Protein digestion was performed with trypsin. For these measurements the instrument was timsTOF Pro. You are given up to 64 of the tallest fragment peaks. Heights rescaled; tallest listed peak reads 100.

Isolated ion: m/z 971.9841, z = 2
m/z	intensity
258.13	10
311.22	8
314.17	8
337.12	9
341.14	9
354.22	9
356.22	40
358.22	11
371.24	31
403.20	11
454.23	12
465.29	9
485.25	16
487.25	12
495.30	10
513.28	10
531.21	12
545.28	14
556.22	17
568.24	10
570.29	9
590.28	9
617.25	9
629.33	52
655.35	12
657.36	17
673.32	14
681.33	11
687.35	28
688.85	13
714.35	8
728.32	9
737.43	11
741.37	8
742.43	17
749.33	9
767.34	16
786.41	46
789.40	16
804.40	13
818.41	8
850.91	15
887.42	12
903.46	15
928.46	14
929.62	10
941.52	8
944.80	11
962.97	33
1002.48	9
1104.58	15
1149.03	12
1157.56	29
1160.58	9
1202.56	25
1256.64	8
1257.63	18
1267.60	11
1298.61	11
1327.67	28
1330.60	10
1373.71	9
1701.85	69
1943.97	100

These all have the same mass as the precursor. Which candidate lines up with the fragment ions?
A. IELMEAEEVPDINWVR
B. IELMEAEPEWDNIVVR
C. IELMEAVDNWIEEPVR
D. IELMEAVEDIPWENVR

C
The matched b and y ions number 6 for A, 6 for B, 10 for C and 8 for D.

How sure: 0.99
Identified fragments: y3 (371.24), y5 (629.33), y9 (1157.56), y10 (1256.64), y11 (1327.67), y14++ (850.91), b3 (356.22), b4 (487.25), b6 (687.35), b7 (786.41), y3-NH3 (354.22), y9-H2O++ (570.29), parent-H2O++ (962.97)